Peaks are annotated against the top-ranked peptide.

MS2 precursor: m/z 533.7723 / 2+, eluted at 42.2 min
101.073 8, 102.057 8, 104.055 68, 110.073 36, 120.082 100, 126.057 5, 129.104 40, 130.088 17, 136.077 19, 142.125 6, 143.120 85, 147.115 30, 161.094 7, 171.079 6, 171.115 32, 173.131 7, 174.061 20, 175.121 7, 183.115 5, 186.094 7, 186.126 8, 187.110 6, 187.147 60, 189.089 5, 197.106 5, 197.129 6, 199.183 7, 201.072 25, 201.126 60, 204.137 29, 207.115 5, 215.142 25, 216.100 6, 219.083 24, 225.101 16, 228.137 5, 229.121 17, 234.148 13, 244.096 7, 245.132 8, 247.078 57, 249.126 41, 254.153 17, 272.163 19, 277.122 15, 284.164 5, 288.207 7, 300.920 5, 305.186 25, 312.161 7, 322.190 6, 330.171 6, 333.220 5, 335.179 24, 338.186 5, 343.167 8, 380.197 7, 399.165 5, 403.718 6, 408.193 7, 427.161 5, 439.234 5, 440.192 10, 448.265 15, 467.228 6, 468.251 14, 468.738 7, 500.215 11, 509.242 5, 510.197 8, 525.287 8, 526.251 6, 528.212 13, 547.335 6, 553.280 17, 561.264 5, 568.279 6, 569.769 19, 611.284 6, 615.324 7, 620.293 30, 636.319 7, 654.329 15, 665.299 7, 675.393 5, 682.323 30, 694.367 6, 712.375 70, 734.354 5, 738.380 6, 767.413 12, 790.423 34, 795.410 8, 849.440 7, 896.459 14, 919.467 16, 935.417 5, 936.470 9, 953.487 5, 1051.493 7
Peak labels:
y1 +K	147.115
y3 +GM	335.179
y4 +I	448.265
y5 +V	547.335
y6 +Q	675.393
y7 +D	790.423
y8 +E	919.467
b2 +FE	277.122
y1-18	129.104
y1-17	130.088
a2	249.126
DQV internal	343.167
immonium Q	101.073
immonium E	102.057
immonium M	104.055
immonium F	120.082
ID: FEDQVIGMK (good, 90%); alternatively FEDQVIMGK (speculative, 5%)
Two adjacent residues could be the other way round.
Modifications: none | Explained intensity: 27% | Backbone bonds with an ion: 7 of 8 | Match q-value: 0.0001 | Measured neutral mass: 1065.530 Da | Order not shown by the fragments: G7-M8
Probable second peptide in the scan: MDITSDSHPFYTGK, charge 3, m/z 533.58; its peaks: y2 204.137, b2 247.078, y3 305.186, y4 468.251, y5 615.324, y6 712.375, y7 849.440, y8 936.470, y9 1051.493

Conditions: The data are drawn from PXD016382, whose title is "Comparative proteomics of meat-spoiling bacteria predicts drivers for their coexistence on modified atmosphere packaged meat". Five meat-spoiling bacteria (Brochothrix thermosphacta and four lactic acid bacteria of the genera Carnobacterium and Leuconostoc) were grown in a meat simulation medium under constant aeration with air, 100% N2, 30% CO2/70% O2 or 30% CO2/70% N2. The study asks how oxygen and carbon dioxide reshape each species' proteome, using label-free quantitative proteomics of exponential-phase cells from triplicate cultures. Proteolytic enzyme: trypsin. Spectra were recorded on Q Exactive HF-X using HCD fragmentation.